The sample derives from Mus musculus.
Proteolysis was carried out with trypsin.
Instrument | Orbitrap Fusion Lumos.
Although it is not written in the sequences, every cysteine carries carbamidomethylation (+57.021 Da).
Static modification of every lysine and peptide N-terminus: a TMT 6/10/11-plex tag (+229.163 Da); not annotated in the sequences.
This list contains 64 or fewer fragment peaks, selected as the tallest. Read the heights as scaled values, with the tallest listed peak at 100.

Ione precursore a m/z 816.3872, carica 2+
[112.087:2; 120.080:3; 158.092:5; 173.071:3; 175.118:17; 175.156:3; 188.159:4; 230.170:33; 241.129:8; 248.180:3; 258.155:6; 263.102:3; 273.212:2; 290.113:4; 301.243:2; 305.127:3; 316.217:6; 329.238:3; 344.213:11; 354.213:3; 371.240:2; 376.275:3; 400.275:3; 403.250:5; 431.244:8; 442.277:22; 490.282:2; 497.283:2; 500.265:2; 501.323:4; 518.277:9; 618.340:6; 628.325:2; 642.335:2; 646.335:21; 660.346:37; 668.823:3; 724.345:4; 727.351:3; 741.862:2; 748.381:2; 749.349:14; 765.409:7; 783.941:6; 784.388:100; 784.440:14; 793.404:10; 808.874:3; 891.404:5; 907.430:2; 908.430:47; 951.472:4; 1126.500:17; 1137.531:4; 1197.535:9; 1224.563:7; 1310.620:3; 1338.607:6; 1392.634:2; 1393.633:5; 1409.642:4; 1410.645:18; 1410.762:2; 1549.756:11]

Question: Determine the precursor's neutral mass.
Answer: 1630.760 Da, i.e. (m/z − 1.00728) × 2.

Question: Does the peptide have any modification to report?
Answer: Yes, list dioxidation on W7 and oxidation on M10.

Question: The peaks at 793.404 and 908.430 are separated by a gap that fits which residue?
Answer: The gap is 115.026, which matches aspartate (D), residue mass 115.027.

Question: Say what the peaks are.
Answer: prec-CH4SO 2+ (784.388), b6 (908.430), y5-CH4SO (660.346), whole tag (230.170), y4-CH4SO (442.277), b4 (646.335), y1 (175.118), b7 (1126.500), b1 (344.213), b5 (793.404), b8 (1197.535), b3 (518.277), b2 (431.244), a5 (765.409), y10-CH4SO (1224.563), a4 (618.340), a1 (316.217), y2-CH4SO (258.155), a2 (403.250), y1-NH3 (158.092), b6-NH3 (891.404), y9-CH4SO (1137.531), y5 (724.345), y2-NH3 (305.127), imm. F (120.080), b9 (1310.620), a3 (490.282), b3-H2O (500.265), b4-H2O (628.325), imm. R-NH3 (112.087), y3-CH4SO (371.240)

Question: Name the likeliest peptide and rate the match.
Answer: NSSQFDW[+31.9898]ALM[+15.9949]R, probability 90%

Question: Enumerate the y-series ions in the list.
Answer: y1 and y5.

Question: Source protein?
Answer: Leucine-rich PPR motif-containing protein, mitochondrial (Lrpprc, Q6PB66), residues 78 to 88.

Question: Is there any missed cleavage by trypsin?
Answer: Missed sites: 0.